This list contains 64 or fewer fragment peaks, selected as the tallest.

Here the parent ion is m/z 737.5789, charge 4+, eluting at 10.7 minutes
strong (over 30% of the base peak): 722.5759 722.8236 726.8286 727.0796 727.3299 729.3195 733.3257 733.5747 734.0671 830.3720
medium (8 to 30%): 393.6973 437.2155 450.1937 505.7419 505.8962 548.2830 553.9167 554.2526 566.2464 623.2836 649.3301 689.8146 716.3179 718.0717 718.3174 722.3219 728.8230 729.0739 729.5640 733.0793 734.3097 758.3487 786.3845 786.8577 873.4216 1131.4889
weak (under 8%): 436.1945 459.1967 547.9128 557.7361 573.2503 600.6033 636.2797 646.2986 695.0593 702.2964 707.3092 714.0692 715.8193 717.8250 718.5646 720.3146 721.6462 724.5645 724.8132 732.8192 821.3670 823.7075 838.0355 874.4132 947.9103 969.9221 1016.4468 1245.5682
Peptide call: QGSYHEQSVDRSGHSGSHHSHTTSQGR isolated at M+1, probability 55%; else QGSHYEQSVDRSGHSGSHHSHTTSQGR isolated at M+1, probability 30%
More than one peptide fits the precursor and some of the fragments.
Peak annotations, assuming the first: 393.6973 y7++; 437.2155 y8++; 450.1937 b8-H2O++; 459.1967 b8++; 505.7419 y9++; 505.8962 y14+++; 548.2830 y5; 553.9167 y16+++; 554.2526 y16+++ isotope; 557.7361 b10-NH3++; 566.2464 b10++; 573.2503 b5; 600.6033 b17+++; 646.2986 y12++; 649.3301 y6; 689.8146 y13++; 702.2964 b6; 707.3092 b13-H2O++; 716.3179 b13++; 732.8192 p-H2O++++; 733.0793 p-NH3++++; 733.3257 p-NH3++++ isotope; 733.5747 p-NH3++++ 2nd isotope; 758.3487 y14++; 786.3845 y7; 786.8577 y15++; 821.3670 y16-H2O++; 830.3720 y16++; 873.4216 y8; 1016.4468 b9; 1131.4889 b10

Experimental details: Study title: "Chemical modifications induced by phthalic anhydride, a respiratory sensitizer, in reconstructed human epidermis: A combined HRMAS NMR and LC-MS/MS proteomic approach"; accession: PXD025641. The biological material was derived from Homo sapiens. Experimental condition: material: reconstructed human epidermis. Proteins were digested with trypsin. Measurements were performed with Q Exactive HF as the instrument.